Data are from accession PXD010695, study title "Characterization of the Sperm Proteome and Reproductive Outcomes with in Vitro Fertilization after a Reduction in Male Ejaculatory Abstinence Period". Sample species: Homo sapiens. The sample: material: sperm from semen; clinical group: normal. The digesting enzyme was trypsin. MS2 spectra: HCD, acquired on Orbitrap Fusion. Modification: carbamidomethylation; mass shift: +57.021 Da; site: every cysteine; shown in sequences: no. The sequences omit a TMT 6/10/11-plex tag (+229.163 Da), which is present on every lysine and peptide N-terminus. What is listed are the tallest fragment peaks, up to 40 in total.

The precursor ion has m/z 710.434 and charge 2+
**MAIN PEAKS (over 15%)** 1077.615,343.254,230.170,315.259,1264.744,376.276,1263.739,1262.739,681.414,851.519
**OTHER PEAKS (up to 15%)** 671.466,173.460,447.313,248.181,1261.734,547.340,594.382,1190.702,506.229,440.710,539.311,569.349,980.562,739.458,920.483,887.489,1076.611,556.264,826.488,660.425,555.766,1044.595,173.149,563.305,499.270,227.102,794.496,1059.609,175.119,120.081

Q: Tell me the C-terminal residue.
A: Lysine, K.

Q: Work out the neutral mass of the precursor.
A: 1418.853 Da [(m/z − 1.00728) × 2].

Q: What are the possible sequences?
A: LPQ(deam)GLSFAK
Reliability: firm

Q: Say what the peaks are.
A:
mz,ion
120.081,imm F
227.102,internal-PQ(deam)
230.170,intact tag
315.259,a1
343.254,b1
376.276,y1
447.313,y2
539.311,y8 2+
569.349,b3
594.382,y3
681.414,y4
739.458,b5
794.496,y5
826.488,b6
851.519,y6
980.562,y7
1044.595,b8
1059.609,y8-H2O
1077.615,y8

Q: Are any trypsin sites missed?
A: There are none.